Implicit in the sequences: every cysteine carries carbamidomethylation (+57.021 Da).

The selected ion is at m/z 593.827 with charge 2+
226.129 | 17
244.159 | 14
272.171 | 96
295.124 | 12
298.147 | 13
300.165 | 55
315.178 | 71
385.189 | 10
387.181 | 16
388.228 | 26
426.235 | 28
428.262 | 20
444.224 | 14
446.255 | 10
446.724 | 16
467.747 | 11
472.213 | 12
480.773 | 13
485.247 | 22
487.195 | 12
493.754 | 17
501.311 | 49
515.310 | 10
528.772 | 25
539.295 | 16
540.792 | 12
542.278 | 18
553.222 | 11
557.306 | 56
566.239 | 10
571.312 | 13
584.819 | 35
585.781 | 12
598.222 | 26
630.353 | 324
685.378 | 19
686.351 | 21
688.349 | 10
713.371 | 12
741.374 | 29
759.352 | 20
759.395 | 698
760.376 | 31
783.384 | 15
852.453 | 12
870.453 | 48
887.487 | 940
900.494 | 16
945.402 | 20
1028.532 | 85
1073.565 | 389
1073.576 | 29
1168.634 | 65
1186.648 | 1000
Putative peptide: LWKEEINVR - 99%
Mods: none
Molecular formula: C54H87N15O15
Intensity explained: 78%
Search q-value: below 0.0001
Observed mass: 1185.639 Da
Residues whose order the peaks leave open: N7-R9
Marked peaks: 388.228 (y_3); 501.311 (y_4); 630.353 (y_5); 759.395 (y_6); 887.487 (y_7); 1073.576 (y_8); 300.165 (b_2); 428.262 (b_3); 557.306 (b_4); 686.351 (b_5); 741.374 (y_6-18); 870.453 (y_7-17); 528.772 (y_8-17^2); 539.295 (b_4-18); 272.171 (a_2); 584.819 (parent-18^2); 1186.648 (parent); 315.178 (internal WK); 444.224 (internal WKE)

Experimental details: The protease here was trypsin.